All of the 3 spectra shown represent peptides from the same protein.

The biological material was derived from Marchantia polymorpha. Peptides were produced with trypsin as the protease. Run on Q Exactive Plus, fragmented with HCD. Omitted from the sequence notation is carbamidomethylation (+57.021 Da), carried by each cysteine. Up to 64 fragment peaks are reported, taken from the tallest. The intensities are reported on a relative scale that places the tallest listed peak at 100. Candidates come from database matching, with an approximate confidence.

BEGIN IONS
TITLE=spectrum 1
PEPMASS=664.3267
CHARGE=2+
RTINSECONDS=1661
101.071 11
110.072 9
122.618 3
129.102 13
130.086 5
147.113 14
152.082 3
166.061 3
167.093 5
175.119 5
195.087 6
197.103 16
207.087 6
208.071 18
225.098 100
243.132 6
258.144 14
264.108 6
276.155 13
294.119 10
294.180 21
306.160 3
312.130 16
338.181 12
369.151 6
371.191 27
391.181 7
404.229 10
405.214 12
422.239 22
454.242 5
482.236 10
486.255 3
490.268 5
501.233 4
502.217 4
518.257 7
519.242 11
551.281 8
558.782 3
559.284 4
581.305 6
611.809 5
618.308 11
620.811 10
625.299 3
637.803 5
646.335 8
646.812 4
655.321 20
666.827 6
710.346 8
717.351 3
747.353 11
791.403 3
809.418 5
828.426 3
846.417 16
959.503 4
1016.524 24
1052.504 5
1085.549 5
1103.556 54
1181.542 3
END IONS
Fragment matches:
y1: 147.113
y2: 276.155
y3: 391.181
y4: 519.242
y5: 618.308
y6: 747.353
y7: 846.417
y8: 959.503
y9: 1016.524
y10: 1103.556
y11 2+: 620.811
b2: 225.098
b3: 312.130
b4: 369.151
b5: 482.236
b6: 581.305
b7: 710.346
b8: 809.418
b8 2+: 405.214
b10: 1052.504
b11: 1181.542
y1-H2O: 129.102
y1-NH3: 130.086
y2-H2O: 258.144
y4-H2O: 501.233
y4-NH3: 502.217
y10-H2O: 1085.549
y11-H2O 2+: 611.809
b2-H2O: 207.087
b3-H2O: 294.119
b8-H2O: 791.403
a2: 197.103
a5: 454.242
precursor-H2O 2+: 655.321
Q immonium: 101.071
H immonium: 110.072
Interpretation: SHSGLVEVQDEK, 0.99

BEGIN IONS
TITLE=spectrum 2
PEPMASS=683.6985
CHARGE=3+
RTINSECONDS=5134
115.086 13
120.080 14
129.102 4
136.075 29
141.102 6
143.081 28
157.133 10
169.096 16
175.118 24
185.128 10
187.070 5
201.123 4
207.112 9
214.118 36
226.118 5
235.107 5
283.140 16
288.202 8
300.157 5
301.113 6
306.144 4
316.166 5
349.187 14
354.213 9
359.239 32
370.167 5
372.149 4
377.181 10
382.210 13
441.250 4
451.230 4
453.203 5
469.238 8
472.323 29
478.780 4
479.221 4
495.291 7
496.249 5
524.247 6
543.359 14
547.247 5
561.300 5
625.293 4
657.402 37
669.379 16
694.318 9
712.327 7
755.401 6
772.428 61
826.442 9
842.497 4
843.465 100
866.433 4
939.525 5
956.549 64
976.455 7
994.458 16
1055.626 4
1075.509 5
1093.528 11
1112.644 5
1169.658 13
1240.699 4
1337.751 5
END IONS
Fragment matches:
y1: 175.118
y2: 288.202
y3: 359.239
y4: 472.323
y5: 543.359
y6: 657.402
y7: 772.428
y8: 843.465
y9: 956.549
y9 2+: 478.780
y10: 1055.626
y11: 1112.644
y12: 1169.658
y13: 1240.699
y14: 1337.751
y14 2+: 669.379
b2: 143.081
b3: 214.118
b4: 377.181
b5: 524.247
b6: 625.293
b7: 712.327
b11: 994.458
b12: 1093.528
y7-NH3: 755.401
y8-NH3: 826.442
y9-NH3: 939.525
b7-H2O: 694.318
b11-H2O: 976.455
b12-H2O: 1075.509
a2: 115.086
a4: 349.187
int PA-CO: 141.102
int IA-CO: 157.133
int PA: 169.096
int IA: 185.128
int AD: 187.070
int AY-CO: 207.112
int PAG: 226.118
int AY: 235.107
int PAGG: 283.140
int IAD: 300.157
int ADN: 301.113
int AAY: 306.144
int ADNA: 372.149
int PAGGV: 382.210
int PAGGVI: 495.291
F immonium: 120.080
Y immonium: 136.075
Interpretation: AAAYFTSPAGGVIADNAIALR, 0.99

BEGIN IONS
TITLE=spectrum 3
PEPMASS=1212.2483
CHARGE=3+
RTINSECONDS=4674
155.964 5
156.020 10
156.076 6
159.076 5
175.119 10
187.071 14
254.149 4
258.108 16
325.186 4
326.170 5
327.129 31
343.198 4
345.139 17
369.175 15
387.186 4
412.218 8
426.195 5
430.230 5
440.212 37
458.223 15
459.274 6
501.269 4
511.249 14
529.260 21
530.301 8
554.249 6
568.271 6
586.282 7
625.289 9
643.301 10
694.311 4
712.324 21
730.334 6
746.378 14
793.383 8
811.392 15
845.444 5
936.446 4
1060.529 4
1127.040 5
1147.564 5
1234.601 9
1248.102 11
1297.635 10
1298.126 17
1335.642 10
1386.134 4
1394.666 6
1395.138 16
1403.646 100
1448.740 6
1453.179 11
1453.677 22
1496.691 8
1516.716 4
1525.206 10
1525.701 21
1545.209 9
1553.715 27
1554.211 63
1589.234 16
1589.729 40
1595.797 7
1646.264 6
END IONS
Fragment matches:
y1: 175.119
y5: 459.274
y6: 530.301
y8: 746.378
y9: 845.444
y11: 1060.529
y12: 1147.564
y13: 1234.601
y14: 1335.642
y15: 1448.740
y16: 1595.797
y23 2+: 1127.040
y25 2+: 1248.102
y26 2+: 1297.635
y28 2+: 1403.646
y29 2+: 1453.179
y30 2+: 1496.691
y31 2+: 1525.206
y32 2+: 1553.715
y33 2+: 1589.234
b2: 187.071
b3: 258.108
b4: 345.139
b5: 458.223
b6: 529.260
b7: 586.282
b8: 643.301
b9: 730.334
y28-H2O 2+: 1394.666
y28-NH3 2+: 1395.138
y31-NH3 2+: 1516.716
y32-NH3 2+: 1545.209
b4-H2O: 327.129
b5-H2O: 440.212
b6-H2O: 511.249
b7-H2O: 568.271
b8-H2O: 625.289
b9-H2O: 712.324
b10-H2O: 811.392
a2: 159.076
a5: 430.230
a6: 501.269
int AASL: 343.198
int VSEA: 387.186
int PDVN: 426.195
y26 2+ 13C: 1298.126
y29 2+ 13C: 1453.677
y31 2+ 13C: 1525.701
y32 2+ 13C: 1554.211
y33 2+ 13C: 1589.729
Interpretation: DAASLAGGSVPDVNQSTTGSSHFLTSSSQVSEAGGAVR, 0.99

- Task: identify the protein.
  HTH La-type RNA-binding domain-containing protein (AXG93_3932s1120, A0A176VHF9).

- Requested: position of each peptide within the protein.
  AAAYFTSPAGGVIADNAIALR (474-494), SHSGLVEVQDEK (553-564), DAASLAGGSVPDVNQSTTGSSHFLTSSSQVSEAGGAVR (697-734).

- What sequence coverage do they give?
  71 of its 1289 residues (6%).